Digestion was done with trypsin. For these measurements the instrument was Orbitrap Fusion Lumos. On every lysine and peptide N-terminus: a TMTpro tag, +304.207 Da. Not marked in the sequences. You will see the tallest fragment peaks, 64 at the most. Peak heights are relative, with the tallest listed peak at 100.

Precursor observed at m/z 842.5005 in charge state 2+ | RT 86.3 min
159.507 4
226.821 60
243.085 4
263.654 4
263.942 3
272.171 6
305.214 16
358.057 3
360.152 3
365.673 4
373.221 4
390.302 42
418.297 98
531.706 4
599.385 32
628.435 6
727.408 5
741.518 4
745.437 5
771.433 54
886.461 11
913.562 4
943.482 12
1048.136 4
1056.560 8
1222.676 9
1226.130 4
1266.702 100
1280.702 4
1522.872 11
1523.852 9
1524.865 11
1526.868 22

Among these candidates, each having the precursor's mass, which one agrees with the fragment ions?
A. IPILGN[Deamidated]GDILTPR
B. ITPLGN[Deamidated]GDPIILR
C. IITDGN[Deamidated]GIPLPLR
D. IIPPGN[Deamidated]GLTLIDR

Answer: A, IPILGN[Deamidated]GDILTPR.

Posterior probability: 0.85
Lower-ranked matches: LPILGN[Deamidated]GDILTPR (0.10)
What each peak is (first sequence): 272.171 is y2, 373.221 is y3, 599.385 is y5, 771.433 is y7, 886.461 is y8, 943.482 is y9, 1056.560 is y10, 1266.702 is y12, 418.297 is b1, 628.435 is b3, 741.518 is b4, 913.562 is b6, 390.302 is a1, 305.214 is intact tag